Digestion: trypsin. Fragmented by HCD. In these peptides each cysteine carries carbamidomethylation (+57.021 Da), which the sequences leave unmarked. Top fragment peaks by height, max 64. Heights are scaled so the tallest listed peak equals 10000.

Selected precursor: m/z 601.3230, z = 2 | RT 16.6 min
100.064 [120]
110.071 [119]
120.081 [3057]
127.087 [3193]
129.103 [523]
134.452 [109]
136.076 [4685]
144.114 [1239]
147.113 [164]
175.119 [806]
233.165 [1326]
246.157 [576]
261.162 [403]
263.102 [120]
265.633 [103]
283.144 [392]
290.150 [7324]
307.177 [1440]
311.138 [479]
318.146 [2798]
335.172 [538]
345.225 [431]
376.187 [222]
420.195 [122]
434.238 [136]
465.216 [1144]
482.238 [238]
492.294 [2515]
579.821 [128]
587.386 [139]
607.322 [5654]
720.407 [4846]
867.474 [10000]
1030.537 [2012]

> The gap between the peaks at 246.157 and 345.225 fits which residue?
The step is 99.068; valine (V) has residue mass 99.068 and matches it.

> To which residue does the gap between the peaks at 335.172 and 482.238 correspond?
The residue mass of phenylalanine (F) is 147.068, which matches the gap of 147.066.

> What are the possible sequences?
[Carbamyl]-KYFIDFVAR
Match probability: 99%
Not ruled out: none

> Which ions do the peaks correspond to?
120.081 imm. F, 136.076 imm. Y, 144.114 a1, 175.119 y1, 233.165 int FI-CO, 246.157 y2, 261.162 int FI, 263.102 int DF, 283.144 int YF-CO, 307.177 a2, 311.138 int YF, 318.146 b2-NH3, 335.172 b2, 345.225 y3, 376.187 int FID, 434.238 y7^2, 465.216 b3-NH3, 482.238 b3, 492.294 y4, 607.322 y5, 720.407 y6, 867.474 y7, 1030.537 y8

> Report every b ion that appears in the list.
b2 and b3.